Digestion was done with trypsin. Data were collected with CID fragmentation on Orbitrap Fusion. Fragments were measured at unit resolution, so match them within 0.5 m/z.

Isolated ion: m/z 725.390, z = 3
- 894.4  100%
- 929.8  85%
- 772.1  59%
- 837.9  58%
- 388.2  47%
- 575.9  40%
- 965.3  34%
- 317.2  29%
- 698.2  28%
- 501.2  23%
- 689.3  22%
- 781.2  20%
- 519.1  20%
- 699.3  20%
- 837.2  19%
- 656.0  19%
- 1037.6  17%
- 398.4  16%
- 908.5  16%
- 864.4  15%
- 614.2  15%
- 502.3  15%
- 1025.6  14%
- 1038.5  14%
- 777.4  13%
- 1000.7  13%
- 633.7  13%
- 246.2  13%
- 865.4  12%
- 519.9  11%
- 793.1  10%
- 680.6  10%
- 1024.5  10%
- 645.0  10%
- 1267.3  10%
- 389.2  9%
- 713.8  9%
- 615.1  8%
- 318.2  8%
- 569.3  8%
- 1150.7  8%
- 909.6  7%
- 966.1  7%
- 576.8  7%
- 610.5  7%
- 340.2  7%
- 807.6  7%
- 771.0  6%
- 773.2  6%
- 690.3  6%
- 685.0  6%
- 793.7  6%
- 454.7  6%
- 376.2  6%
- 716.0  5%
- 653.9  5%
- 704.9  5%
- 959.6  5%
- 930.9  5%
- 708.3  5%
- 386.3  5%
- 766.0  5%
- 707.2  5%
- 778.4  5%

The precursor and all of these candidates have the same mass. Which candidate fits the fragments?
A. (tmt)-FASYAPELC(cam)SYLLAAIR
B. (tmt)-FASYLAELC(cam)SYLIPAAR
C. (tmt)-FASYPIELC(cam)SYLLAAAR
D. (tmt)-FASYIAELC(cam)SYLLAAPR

C - (tmt)-FASYPIELC(cam)SYLLAAAR.

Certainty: 99%
Peak annotations: b13²⁺ 894.4, b14²⁺ 929.8, b11-H2O²⁺ 772.1, y4 388.2, b8²⁺ 575.9, b15²⁺ 965.3, y3 317.2, b4 698.2, y5 501.2, b11²⁺ 781.2, b12²⁺ 837.2, b9²⁺ 656.0, b7 1037.6, b5²⁺ 398.4, b6 908.5, y8 864.4, y6 614.2, b7 isotope 1038.5, y7 777.4, b16²⁺ 1000.7, y11²⁺ 633.7, y2 246.2, y9 1024.5, y4 isotope 389.2, y10²⁺ 569.3, b8 1150.7, b6 isotope 909.6, y7 isotope 778.4